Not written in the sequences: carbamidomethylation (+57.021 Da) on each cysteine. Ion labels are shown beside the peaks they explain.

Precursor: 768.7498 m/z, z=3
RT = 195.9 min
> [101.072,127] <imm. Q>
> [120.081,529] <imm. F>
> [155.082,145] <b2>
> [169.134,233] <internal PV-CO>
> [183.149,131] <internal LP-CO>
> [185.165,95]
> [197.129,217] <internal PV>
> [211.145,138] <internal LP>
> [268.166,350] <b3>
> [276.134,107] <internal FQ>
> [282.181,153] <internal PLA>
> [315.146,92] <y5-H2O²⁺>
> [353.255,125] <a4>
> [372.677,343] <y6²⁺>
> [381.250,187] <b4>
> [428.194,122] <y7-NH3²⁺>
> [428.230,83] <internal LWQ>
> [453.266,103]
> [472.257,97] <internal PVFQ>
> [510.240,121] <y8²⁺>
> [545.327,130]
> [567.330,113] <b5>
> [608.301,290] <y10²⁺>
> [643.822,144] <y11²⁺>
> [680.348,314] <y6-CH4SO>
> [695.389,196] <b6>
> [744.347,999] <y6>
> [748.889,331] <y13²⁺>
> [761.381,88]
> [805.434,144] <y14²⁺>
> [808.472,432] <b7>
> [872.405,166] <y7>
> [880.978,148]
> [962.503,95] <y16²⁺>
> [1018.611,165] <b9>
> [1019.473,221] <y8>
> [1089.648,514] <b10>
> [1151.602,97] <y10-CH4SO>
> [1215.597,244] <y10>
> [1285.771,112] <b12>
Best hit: PGLLWQLPLAPVFQPTSHM[Oxidation]R
P(correct): 99%
Calculated mass: 2303.2249 Da
Precursor error: +1.2 ppm
Intensity explained: 93%
From protein: Folylpolyglutamate synthase, mitochondrial (FPGS, Q05932)
Taxon: Homo sapiens
Measured neutral mass: 2303.228 Da

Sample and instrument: The biological source of the sample is Homo sapiens. Experimental condition: material: cells; strain: 143B.TK- and its rho0 derivative (mixed); method: SILAC labelling, Q Exactive; silac mix: rho0 cells versus parental 143B.TK- cells. The digesting enzyme was trypsin. Ions fragmented via HCD.